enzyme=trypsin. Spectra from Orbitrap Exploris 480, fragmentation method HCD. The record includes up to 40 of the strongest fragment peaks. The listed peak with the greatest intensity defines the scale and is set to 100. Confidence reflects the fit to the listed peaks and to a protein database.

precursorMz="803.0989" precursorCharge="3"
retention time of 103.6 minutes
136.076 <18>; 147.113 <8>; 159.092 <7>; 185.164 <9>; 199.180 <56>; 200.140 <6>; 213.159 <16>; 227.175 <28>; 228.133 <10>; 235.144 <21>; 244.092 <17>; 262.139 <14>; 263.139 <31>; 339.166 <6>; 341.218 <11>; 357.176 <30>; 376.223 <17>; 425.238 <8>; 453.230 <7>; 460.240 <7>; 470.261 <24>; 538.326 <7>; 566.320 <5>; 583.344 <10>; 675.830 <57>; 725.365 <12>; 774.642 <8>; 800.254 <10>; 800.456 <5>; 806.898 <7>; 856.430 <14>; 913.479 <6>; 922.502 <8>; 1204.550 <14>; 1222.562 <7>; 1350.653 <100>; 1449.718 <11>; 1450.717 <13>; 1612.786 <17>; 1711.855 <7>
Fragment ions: y_1 (147.113), y_2 (262.139), y_7 (922.502), y_11 (1350.653), y_11(2+) (675.830), y_12 (1449.718), y_12(2+) (725.365), y_13 (1612.786), y_13(2+) (806.898), y_14 (1711.855), y_14(2+) (856.430), b_2 (227.175), b_4 (470.261), b_5 (583.344), b_4-NH3 (453.230), b_5-NH3 (566.320), a_2 (199.180), internal IV-CO (185.164), internal NL-CO (200.140), internal IV (213.159), internal NL (228.133), internal VY-CO (235.144), internal EN (244.092), internal VY (263.139), internal IEN-H2O (339.166), internal NLI (341.218), internal IEN (357.176), internal IVY (376.223), imm Y (136.076), y_12 isotope (1450.717)
Shortlist:
  LIENLIVYVPTDDDRLYIDK, probability 0.99
Elemental formula: C110H175N25O35
Share of listed intensity explained: 88%
Cleavages seen: 10 of 19
Measured neutral mass: 2406.275 Da